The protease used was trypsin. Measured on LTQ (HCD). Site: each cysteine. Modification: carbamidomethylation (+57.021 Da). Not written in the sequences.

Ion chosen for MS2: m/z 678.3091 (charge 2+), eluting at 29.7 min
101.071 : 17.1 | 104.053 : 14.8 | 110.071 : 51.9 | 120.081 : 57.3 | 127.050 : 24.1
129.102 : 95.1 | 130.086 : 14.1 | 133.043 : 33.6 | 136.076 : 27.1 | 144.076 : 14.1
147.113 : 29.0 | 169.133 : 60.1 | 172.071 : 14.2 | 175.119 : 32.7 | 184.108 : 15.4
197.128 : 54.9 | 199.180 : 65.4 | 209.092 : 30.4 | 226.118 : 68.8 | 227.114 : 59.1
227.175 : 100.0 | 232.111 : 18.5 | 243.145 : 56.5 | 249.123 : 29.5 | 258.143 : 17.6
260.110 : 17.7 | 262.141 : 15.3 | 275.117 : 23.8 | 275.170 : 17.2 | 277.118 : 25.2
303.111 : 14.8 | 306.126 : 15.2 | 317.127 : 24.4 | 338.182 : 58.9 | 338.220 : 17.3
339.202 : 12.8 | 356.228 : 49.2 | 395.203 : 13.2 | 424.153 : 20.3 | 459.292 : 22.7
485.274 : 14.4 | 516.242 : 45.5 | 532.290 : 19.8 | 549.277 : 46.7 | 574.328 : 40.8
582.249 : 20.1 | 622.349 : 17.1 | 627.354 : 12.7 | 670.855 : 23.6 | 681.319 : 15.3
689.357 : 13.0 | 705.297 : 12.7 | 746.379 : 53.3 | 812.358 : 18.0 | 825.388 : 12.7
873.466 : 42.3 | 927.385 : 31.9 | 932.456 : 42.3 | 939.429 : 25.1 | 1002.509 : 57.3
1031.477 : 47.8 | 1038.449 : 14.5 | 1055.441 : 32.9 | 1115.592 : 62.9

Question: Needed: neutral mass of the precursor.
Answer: That works out to 1354.604 Da: (m/z − 1.00728) × 2.

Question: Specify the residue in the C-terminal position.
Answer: Arginine (R)

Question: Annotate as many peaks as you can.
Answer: 175.119 (y1), 574.328 (y5), 689.357 (y6), 746.379 (y7), 932.456 (y8), 277.118 (b2), 424.153 (b3), 249.123 (a2), 101.071 (immonium Q), 104.053 (immonium M), 120.081 (immonium F)

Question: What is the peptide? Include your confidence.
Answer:
1. FEM(+15.99)WGDGLQTR, very strong

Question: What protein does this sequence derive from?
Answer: GDP-mannose 3,5-epimerase (At5g28840, Q93VR3), residues 233 to 243.